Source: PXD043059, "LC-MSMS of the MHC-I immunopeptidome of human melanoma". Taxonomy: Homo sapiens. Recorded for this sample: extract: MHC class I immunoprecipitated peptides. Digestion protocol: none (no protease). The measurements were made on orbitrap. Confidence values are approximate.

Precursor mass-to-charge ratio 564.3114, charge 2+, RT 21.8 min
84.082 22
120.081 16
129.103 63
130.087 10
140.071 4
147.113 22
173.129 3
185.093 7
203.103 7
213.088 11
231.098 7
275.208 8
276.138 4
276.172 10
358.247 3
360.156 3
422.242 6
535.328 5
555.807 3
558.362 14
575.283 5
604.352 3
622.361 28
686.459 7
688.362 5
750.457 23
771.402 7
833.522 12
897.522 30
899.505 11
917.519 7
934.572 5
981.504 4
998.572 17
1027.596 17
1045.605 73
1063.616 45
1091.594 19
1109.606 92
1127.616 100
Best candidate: ETFKSIM[Oxidation]KK, probability 0.99
Mods: oxidation on M7
Precursor mass error: +2.3 ppm
Share of listed intensity explained: 59%
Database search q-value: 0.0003
Labelled peaks:
1127.62  p
129.10  y1-H2O
897.52  y7
622.36  y5
750.46  y6
147.11  y1
84.08  immonium K-NH3
998.57  y8
120.08  immonium F
558.36  y5-CH4SO
833.52  y7-CH4SO
213.09  b2-H2O
130.09  y1-NH3
275.21  y2
231.10  b2
203.10  a2
686.46  y6-CH4SO
422.24  y3
535.33  y4
688.36  b6-H2O
934.57  y8-CH4SO
575.28  b5-H2O
981.50  b8
360.16  b3-H2O
604.35  y5-H2O
358.25  y3-CH4SO